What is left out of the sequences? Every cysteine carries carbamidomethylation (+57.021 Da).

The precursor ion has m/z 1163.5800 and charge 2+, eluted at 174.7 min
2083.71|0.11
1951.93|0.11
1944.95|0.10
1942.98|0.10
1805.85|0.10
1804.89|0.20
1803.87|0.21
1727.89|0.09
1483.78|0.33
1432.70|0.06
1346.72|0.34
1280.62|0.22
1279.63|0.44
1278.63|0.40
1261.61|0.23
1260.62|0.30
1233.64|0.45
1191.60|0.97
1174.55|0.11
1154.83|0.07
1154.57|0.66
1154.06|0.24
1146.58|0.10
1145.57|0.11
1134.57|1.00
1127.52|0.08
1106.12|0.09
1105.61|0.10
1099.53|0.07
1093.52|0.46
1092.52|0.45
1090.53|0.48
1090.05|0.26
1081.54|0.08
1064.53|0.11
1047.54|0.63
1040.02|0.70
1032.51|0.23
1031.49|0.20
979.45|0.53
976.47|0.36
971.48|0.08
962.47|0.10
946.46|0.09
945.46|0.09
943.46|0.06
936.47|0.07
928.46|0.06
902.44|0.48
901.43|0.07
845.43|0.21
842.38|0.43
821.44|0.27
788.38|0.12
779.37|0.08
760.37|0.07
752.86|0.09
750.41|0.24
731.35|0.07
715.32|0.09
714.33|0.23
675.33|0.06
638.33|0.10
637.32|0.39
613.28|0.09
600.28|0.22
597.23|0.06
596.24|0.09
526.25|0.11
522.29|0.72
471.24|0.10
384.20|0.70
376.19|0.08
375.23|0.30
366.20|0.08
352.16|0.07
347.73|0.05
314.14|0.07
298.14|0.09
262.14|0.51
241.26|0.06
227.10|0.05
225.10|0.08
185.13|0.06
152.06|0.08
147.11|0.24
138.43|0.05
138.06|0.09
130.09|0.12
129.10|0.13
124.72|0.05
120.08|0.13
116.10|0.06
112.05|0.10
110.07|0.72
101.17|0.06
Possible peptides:
1) FVHSENQHLVSPEALDFLDK at M+1	probable
Calculated mass: 2324.1437 Da; Intensity explained: 77%; Bond coverage: 17 of 19; Observed mass: 2325.145 Da (M+1 peak)
Interpreted peaks: 110.07 -> Imm-H; 120.08 -> Imm-F; 129.10 -> y1-H2O; 130.09 -> y1-NH3; 147.11 -> y1; 185.13 -> int. AL; 225.10 -> int. HS; 227.10 -> int. PE; 262.14 -> y2; 298.14 -> int. PEA; 314.14 -> int. SPE; 366.20 -> b3-H2O; 375.23 -> y3; 376.19 -> int. LDF; 384.20 -> b3; 471.24 -> b4; 522.29 -> y4; 526.25 -> int. PEALD; 600.28 -> b5; 637.32 -> y5; 714.33 -> b6; 750.41 -> y6; 752.86 -> b13++; 779.37 -> b14-H2O++; 788.38 -> b14++; 821.44 -> y7; 842.38 -> b7; 902.44 -> b16++; 962.47 -> y17-H2O++; 971.48 -> y17++; 979.45 -> b8; 1031.49 -> y18-NH3++; 1032.51 -> b18++; 1040.02 -> y18++; 1047.54 -> y9; 1064.53 -> a9; 1092.52 -> b9; 1093.52 -> b9 isotope; 1134.57 -> y10; 1154.06 -> parent-H2O++; 1154.57 -> parent-NH3++; 1174.55 -> b10-NH3; 1191.60 -> b10; 1233.64 -> y11; 1260.62 -> b11-H2O; 1261.61 -> b11-NH3; 1278.63 -> b11; 1279.63 -> b11 isotope; 1346.72 -> y12; 1483.78 -> y13; 1803.87 -> b16

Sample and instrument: The sample comes from Homo sapiens. Experimental condition: material: cells; extract: HLA class I bound peptides (immunoprecipitation); fraction: SCX fraction 3. How were the ions fragmented? By HCD.